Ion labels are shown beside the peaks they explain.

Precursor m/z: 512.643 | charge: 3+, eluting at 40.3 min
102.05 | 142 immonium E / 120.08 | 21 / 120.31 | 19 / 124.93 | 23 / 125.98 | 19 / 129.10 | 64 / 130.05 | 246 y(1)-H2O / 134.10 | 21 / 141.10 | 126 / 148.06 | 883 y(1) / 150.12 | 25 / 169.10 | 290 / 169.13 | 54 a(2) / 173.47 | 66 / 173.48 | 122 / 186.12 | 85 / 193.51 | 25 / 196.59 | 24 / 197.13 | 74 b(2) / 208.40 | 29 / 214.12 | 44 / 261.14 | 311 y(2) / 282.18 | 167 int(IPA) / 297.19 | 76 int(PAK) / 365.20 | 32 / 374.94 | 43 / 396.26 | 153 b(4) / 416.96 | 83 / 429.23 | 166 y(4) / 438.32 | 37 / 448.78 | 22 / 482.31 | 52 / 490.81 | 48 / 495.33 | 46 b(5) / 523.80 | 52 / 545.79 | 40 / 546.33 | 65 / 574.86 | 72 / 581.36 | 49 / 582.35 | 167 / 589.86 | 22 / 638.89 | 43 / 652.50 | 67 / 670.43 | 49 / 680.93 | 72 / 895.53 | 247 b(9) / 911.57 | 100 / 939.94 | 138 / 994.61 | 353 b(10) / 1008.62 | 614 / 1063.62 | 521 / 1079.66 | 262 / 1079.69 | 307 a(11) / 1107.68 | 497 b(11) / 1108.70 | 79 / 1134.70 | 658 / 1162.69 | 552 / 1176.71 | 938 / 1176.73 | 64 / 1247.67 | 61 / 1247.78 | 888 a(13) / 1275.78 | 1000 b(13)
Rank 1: VPAKVASKNVIPALE - 99%
Calculated mass: 1534.9083 Da
Share of listed intensity explained: 48%
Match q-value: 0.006
Source protein: Prosaposin (PSAP, P07602)
Taxon: Homo sapiens
Measured neutral mass: 1534.907 Da
Stretches of unproven order: V1-P2, A3-K4, A6-N9, P12-A13

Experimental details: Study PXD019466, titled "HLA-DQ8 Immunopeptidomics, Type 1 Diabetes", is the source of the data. Source organism: Homo sapiens. Peptides presented by HLA-DQ8 were immunopurified from one EBV-transformed B lymphoblastoid cell line to identify linear, spliced and modified peptides. The design is a single sample split into HPLC fractions, with no comparison between conditions. Sample conditions: material: B lymphoblastoid cells (EBV-transformed), HLA-DQ8 immunopurified peptides; extract: anti-HLA-DQ immunoaffinity, acid elution. Protease: none. The mass spectrometer used for acquisition was Orbitrap Fusion.